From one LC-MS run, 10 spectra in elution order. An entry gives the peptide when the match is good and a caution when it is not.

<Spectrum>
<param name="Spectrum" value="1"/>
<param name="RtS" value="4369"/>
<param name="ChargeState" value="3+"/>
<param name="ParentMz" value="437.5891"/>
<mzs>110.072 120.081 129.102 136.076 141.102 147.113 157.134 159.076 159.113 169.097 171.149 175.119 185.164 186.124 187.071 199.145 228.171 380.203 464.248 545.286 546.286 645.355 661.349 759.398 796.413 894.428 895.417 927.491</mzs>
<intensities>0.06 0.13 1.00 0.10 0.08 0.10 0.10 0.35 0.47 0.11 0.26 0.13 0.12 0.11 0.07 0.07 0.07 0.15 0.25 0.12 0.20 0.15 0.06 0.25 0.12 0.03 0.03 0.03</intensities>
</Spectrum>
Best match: VVALPAPTEREK via the M+1 peak
Conf.: 80%
Next best: none of these, 20%
Precursor neutral mass: 1309.745 Da (M+1 peak)
Fragment matches:
129.102  y(1)-H2O+
171.149  a(2)+
464.248  y(8)++
759.398  y(6)+
380.203  y(6)++
147.113  y(1)+
199.145  b(2)+
927.491  y(8)+

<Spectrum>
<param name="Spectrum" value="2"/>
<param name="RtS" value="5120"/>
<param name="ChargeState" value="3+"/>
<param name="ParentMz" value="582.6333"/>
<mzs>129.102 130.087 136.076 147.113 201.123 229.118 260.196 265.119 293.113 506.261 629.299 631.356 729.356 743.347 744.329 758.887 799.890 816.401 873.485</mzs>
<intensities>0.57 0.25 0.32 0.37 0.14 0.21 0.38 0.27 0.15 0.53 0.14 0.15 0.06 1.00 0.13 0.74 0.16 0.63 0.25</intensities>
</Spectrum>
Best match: LDAGSRDGEALRDEIK via the M+1 peak
Conf.: 90%
Modified residues: none
Formula: C71H121N23O28
Intensity explained: 77%
Backbone bonds with an ion: 4 of 15
Precursor neutral mass: 1744.878 Da (M+1 peak)
Fragment matches:
743.347  b(14)++
758.887  y(14)++
816.401  y(15)++
129.102  y(1)-H2O+
506.261  y(14)+++
260.196  y(2)+
147.113  y(1)+
130.087  y(1)-NH3+
229.118  b(2)+
799.890  b(15)++
201.123  a(2)+

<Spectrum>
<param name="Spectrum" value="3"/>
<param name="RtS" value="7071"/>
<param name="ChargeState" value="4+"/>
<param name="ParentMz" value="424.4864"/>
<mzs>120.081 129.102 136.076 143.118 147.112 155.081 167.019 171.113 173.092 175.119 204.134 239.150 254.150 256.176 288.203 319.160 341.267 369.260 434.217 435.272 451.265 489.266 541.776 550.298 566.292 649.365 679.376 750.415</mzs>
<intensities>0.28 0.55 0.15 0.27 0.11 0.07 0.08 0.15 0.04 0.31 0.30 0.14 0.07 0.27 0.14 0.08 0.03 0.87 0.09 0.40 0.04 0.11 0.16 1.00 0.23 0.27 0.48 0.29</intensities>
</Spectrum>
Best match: VRIPFGSGTYKGLN[Deamidated]GK
Conf.: 90%
Modified residues: deamidation on N14
Formula: C77H123N21O22
Intensity explained: 44%
Backbone bonds with an ion: 7 of 15
Source protein: Protein OrfX2/OrfX3/P47 domain-containing protein (PP_2006, Q88LC9)
Organism: Pseudomonas putida
Precursor neutral mass: 1693.916 Da
Fragment matches:
369.260  b(3)+
129.102  y(1)-H2O+
204.134  y(2)+
120.081  b(2)-NH3++
256.176  b(2)+
541.776  y(11)++
136.076  Imm-Y
239.150  b(2)-NH3+
147.112  y(1)+
489.266  y(5)+
319.160  y(3)+
341.267  a(3)+

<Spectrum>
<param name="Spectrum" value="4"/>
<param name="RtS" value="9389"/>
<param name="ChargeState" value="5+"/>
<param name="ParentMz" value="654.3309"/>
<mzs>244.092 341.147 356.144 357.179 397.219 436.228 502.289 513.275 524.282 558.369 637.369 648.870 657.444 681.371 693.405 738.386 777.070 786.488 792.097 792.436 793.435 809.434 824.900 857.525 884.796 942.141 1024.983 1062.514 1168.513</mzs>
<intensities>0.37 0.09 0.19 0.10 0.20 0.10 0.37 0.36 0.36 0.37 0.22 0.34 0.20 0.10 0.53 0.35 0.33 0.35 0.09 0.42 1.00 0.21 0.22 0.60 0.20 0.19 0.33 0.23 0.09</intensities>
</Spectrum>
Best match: DAGIQPEEVSYINAHGTSTPAGDVAEVAAIKR via the M+1 peak
Conf.: 85%
Next best: none of these, 15%
Modified residues: none
Formula: C140H224N40O50
Intensity explained: 36%
Backbone bonds with an ion: 7 of 31
Source protein: 3-oxoacyl-[acyl-carrier-protein] synthase 2 (fabF, Q88LL4)
Organism: Pseudomonas putida
Precursor neutral mass: 3266.618 Da (M+1 peak)
Fragment matches:
793.435  y(16)++
857.525  y(8)+
244.092  b(3)+
786.488  y(7)+
648.870  y(13)++
657.444  y(6)+
357.179  b(4)+
341.147  internal PAGD

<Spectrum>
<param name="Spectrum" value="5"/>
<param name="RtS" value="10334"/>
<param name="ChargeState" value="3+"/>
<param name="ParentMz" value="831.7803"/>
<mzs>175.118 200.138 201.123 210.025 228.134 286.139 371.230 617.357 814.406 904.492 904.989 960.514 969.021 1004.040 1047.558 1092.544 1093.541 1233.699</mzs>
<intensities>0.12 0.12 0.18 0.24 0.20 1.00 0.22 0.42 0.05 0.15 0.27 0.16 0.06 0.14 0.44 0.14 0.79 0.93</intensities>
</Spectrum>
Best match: LGDISAQFNEALPEAHGLIGVGRK via the M+1 peak
Conf.: 60%
Next best: none of these, 40%
Precursor neutral mass: 2492.319 Da (M+1 peak)
Fragment matches:
286.139  b(3)+
1233.699  y(12)+
1047.558  y(20)++
617.357  y(12)++
904.989  y(17)++ iso1
201.123  internal IS
904.492  y(17)++
1004.040  y(19)++
814.406  b(8)-H2O+

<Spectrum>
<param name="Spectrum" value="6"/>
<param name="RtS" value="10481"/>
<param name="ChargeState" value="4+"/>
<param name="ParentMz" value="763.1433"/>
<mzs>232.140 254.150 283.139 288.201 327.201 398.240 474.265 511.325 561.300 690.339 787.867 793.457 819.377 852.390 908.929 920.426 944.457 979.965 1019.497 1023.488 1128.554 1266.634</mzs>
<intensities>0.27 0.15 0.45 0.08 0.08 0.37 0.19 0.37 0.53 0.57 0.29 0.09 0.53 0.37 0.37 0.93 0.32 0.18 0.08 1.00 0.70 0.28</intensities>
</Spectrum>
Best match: VVQALPGQPLSAALEADC[Carbamidomethyl]DRQLIQQDGR via the M+1 peak
Conf.: 90%
Modified residues: carbamidomethylation on C18
Formula: C128H214N40O44S
Intensity explained: 59%
Backbone bonds with an ion: 11 of 27
Source protein: ATP phosphoribosyltransferase regulatory subunit (hisZ, Q88DD7)
Organism: Pseudomonas putida
Precursor neutral mass: 3048.544 Da (M+1 peak)
Fragment matches:
1023.488  y(18)++
1128.554  y(20)++
283.139  internal PGQ
908.929  y(15)++
852.390  y(14)++
398.240  b(4)+
511.325  b(5)+
944.457  y(16)++
787.867  y(13)++
232.140  y(2)+
979.965  y(17)++
793.457  b(8)+
327.201  b(3)+

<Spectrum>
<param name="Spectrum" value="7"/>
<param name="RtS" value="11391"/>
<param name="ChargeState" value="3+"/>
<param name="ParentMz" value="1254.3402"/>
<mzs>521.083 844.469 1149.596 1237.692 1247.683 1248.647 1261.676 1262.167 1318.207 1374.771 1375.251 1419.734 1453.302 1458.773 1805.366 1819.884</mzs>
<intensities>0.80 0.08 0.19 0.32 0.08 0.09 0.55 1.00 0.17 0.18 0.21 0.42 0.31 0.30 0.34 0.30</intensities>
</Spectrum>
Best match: AIKYDTYGVLLPKPEVAEEVTEREALPTSELIGK via the M+2 peak
Conf.: 30%
Next best: AIKYDTYGVLLPKPEVAEEVTEREAIPTSELIGK via the M+2 peak, 30%; none of these, 40%
These differ only by I and L, which have the same mass.
Precursor neutral mass: 3759.999 Da (M+2 peak)
Fragment matches, assuming the first:
1262.167  y(23)++ iso1
1261.676  y(23)++
1237.692  b(11)+
1374.771  y(25)++
1318.207  y(24)++
1247.683  parent-H2O+++
844.469  y(8)+

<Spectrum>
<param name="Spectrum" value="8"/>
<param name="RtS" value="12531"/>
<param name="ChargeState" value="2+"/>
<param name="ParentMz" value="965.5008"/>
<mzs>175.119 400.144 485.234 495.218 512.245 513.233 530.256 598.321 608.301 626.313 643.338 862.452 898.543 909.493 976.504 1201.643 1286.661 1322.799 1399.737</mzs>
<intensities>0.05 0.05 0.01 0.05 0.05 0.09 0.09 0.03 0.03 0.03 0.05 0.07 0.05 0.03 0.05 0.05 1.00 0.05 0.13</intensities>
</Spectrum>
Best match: SSGANLLPNVNPAFSWVR via the M+1 peak
Conf.: 90%
Modified residues: none
Formula: C87H133N25O25
Intensity explained: 84%
Backbone bonds with an ion: 5 of 17
Source protein: Efflux pump (PP_0178, Q88RF2)
Organism: Pseudomonas putida
Precursor neutral mass: 1928.987 Da (M+1 peak)
Fragment matches:
1286.661  y(11)+
1399.737  y(12)+
530.256  b(6)+
513.233  b(6)-NH3+
862.452  y(7)+
976.504  y(8)+
175.119  y(1)+
643.338  b(7)+
512.245  b(6)-H2O+
400.144  b(5)-NH3+
626.313  b(7)-NH3+

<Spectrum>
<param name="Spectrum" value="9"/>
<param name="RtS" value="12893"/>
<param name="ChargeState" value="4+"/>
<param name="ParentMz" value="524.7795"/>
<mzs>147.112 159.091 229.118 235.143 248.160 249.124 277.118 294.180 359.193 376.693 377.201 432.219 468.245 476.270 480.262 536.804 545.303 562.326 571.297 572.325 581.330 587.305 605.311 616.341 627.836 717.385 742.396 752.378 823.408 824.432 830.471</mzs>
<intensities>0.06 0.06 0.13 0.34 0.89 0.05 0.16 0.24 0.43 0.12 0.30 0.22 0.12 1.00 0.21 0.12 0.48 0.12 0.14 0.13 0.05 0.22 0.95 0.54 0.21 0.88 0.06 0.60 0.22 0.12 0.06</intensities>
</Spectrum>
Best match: IPQELKDLYATAFEVETK via the M+1 peak
Conf.: 99%
Modified residues: none
Formula: C96H151N21O31
Intensity explained: 60%
Backbone bonds with an ion: 9 of 17
Source protein: Ribonucleoside-diphosphate reductase (nrdA, Q88NM8)
Organism: Pseudomonas putida
Precursor neutral mass: 2095.089 Da (M+1 peak)
Fragment matches:
476.270  y(4)+
605.311  y(5)+
248.160  y(2)+
752.378  y(6)+
359.193  y(3)-H2O+
377.201  y(3)+
587.305  y(5)-H2O+
823.408  y(7)+
627.836  b(11)-H2O++
277.118  internal FE
229.118  internal DL
376.693  y(6)++
468.245  b(4)+
147.112  y(1)+
249.124  internal FE-CO
581.330  b(5)+

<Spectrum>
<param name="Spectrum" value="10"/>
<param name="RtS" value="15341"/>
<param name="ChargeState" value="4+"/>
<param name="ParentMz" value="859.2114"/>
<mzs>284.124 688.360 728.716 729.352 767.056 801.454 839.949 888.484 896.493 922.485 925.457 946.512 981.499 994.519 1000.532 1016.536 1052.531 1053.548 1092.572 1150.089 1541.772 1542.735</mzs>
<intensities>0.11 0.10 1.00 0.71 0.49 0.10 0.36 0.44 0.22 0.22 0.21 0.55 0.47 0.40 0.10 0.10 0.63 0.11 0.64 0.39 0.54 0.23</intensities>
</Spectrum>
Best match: HYWELPVKEGNVILLVPADLEQSLDLDGLR via the M+2 peak
Conf.: 90%
Modified residues: none
Formula: C157H247N39O47
Intensity explained: 28%
Backbone bonds with an ion: 9 of 29
Source protein: Spermidine synthase (PP_1867, Q88LR2)
Organism: Pseudomonas putida
Precursor neutral mass: 3432.816 Da (M+2 peak)
Fragment matches:
1541.772  y(14)+
888.484  y(8)+
839.949  b(14)++
896.493  b(15)++
925.457  b(7)+
284.124  internal PAD
1053.548  b(8)+
1016.536  y(9)+
688.360  y(6)+
801.454  y(7)+

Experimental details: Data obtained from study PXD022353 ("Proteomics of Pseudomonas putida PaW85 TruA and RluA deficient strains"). The sample material stems from Pseudomonas putida KT2440. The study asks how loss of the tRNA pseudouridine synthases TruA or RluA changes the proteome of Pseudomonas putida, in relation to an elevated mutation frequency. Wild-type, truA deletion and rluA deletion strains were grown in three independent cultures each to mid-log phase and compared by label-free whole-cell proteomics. Recorded for this sample: strain: PaW85 (KT2440 isogenic); material: whole cells; genotype: truA deletion; medium: M9 glucose + casamino acids; time: mid-log phase. The sample was digested using trypsin. The experiment used LTQ Orbitrap XL as its mass spectrometer.